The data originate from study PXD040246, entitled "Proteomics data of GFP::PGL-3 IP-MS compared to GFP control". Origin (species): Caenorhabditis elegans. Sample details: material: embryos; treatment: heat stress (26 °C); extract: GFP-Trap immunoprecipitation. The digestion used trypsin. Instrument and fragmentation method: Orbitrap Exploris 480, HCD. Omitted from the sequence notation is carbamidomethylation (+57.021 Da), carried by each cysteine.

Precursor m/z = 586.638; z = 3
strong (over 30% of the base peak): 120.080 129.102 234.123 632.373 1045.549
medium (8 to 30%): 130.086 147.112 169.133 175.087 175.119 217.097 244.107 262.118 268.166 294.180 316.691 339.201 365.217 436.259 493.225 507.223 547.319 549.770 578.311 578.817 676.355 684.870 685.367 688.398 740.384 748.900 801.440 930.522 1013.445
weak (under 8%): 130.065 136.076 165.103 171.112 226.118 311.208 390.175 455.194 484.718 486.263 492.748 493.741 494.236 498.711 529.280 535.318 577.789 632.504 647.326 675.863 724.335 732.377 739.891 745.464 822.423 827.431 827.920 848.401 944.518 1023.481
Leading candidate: NFQEDKNHLPVAAFK, very high, 99%
Modifications: none
Elemental formula: C80H120N22O23
Calculated mass: 1756.8897 Da
Explained intensity: 63%
Cleavages seen: 10 of 14
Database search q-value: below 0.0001
Observed mass: 1756.892 Da
What each peak is: 120.080 F immonium, 129.102 y1-H2O, 130.086 y1-NH3, 147.112 y1, 171.112 internal VA, 234.123 a2, 244.107 b2-H2O, 262.118 b2, 268.166 y5^2+, 294.180 y2, 316.691 y6^2+, 339.201 internal PVAA, 365.217 y3, 390.175 b3, 436.259 y4, 498.711 b8-NH3^2+, 507.223 b8^2+, 535.318 y5, 632.373 y6, 675.863 y12-H2O^2+, 676.355 y12-NH3^2+, 684.870 y12^2+, 685.367 y12^2+ iso1, 739.891 y13-H2O^2+, 740.384 y13-NH3^2+, 745.464 y7, 748.900 y13^2+, 822.423 y14^2+, 1013.445 b8